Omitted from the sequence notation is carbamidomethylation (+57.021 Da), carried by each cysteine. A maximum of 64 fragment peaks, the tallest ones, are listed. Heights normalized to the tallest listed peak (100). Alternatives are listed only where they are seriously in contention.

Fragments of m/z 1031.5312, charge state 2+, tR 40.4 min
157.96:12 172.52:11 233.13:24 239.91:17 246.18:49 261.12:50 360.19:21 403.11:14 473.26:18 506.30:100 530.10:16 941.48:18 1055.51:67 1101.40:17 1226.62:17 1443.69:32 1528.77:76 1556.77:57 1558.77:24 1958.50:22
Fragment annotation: y2 +VK 246.18; y4 +PY 506.30; b10 1055.51; b14 1443.69; b15 +I 1556.77; a15 1528.77; int(PY-CO) 233.13; int(PY) 261.12; int(PYV) 360.19
Peptide call: VSLTGRNPDDGISMIPYVK
Confidence in the match: 60%
Alternative assignments: nothing close

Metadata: In terms of species, the sample is from Flavobacterium johnsoniae UW101. Conditions of this sample: strain: UW101; extract: SDS-PAGE gel bands, trypsin digest. Proteins were cut into peptides with trypsin. These spectra were measured on Orbitrap Fusion Lumos.